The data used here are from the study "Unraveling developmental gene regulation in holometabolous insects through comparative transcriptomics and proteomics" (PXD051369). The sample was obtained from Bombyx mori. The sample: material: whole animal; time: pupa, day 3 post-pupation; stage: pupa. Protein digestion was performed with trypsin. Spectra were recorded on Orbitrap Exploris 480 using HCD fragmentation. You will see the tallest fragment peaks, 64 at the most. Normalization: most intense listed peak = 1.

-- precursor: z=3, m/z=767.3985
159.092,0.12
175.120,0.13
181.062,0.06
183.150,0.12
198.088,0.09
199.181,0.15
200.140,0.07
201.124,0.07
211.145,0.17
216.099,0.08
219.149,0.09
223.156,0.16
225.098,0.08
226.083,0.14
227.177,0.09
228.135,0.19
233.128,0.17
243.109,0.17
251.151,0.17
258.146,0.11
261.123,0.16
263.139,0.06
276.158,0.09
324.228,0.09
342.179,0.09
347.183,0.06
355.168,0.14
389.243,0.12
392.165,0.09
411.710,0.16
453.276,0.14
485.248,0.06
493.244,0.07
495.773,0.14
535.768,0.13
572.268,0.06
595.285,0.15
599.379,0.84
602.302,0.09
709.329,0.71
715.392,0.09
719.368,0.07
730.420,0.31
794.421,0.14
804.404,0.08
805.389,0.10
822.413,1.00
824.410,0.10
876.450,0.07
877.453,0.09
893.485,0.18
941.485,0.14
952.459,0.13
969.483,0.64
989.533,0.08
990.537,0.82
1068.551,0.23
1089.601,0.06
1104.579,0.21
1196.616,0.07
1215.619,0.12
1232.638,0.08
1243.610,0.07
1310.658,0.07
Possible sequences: {"HINTENLFVQNPYMPLLEK": 0.99}
PTMs: none
Chemical formula: C105H162N26O30S
Precursor error: +2.9 ppm
Explained intensity: 86%
Cleavages seen: 13 of 18
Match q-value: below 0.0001
Observed mass: 2299.174 Da
Fragment annotation: 183.150 int(PL-CO); 198.088 int(NT-H2O); 199.181 int(LL-CO); 200.140 int(IN-CO); 211.145 int(PL); 216.099 int(NT); 223.156 a2; 227.177 int(LL); 228.135 int(IN); 233.128 int(PY-CO); 243.109 int(QN); 251.151 b2; 258.146 y2-H2O; 261.123 int(PY); 276.158 y2; 324.228 int(PLL); 342.179 int(VQN); 347.183 b3-H2O; 355.168 b6++; 389.243 y3; 392.165 int(PYM); 411.710 b7++; 453.276 int(PLLE); 485.248 b8++; 495.773 y8++; 595.285 b5; 599.379 y5; 602.302 int(PYMPL); 709.329 b6; 715.392 int(PYMPLL); 730.420 y6; 794.421 a7; 804.404 b7-H2O; 805.389 b7-NH3; 822.413 b7; 876.450 y7-NH3; 893.485 y7; 941.485 a8; 952.459 b8-NH3; 969.483 b8; 990.537 y8; 1068.551 b9; 1104.579 y9; 1196.616 b10; 1215.619 y10-NH3; 1232.638 y10; 1310.658 b11